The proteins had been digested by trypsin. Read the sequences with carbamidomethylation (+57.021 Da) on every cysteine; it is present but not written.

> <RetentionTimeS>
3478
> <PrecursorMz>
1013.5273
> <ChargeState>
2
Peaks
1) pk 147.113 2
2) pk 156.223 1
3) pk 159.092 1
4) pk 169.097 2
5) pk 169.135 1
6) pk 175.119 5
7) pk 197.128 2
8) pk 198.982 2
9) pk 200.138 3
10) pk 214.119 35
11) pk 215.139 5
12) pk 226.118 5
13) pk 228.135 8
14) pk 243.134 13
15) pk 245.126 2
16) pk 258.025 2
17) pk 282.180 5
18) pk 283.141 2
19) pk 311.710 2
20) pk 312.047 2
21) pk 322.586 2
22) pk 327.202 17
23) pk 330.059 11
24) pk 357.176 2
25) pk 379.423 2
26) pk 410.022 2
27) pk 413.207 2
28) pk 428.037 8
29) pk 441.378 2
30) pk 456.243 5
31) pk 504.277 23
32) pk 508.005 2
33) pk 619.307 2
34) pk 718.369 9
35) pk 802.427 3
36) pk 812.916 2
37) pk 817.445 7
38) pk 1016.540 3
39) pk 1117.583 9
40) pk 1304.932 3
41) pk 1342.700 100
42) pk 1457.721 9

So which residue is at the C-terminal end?
Arginine, symbol R.

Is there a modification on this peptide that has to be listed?
The answer is no.

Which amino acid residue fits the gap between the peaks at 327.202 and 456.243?
Gap: 129.041 | Match: glutamate (E) | Residue mass: 129.043

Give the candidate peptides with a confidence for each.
{"VNIEIDPQTQAVVDTVER": "99%"}

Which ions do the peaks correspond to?
| m/z | ion |
|---|---|
| 175.119 | y1+ |
| 200.138 | int NI-CO |
| 214.119 | b2+ |
| 215.139 | int IE-CO |
| 226.118 | int PQ |
| 228.135 | int NI |
| 243.134 | int IE |
| 327.202 | b3+ |
| 357.176 | int NIE |
| 456.243 | b4+ |
| 504.277 | y4+ |
| 619.307 | y5+ |
| 718.369 | y6+ |
| 817.445 | y7+ |
| 1016.540 | y9+ |
| 1117.583 | y10+ |
| 1342.700 | y12+ |
| 1457.721 | y13+ |

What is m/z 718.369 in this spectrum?
Peak m/z 718.369 -> y6+: the last 6 residues (VDTVER), charge 1+.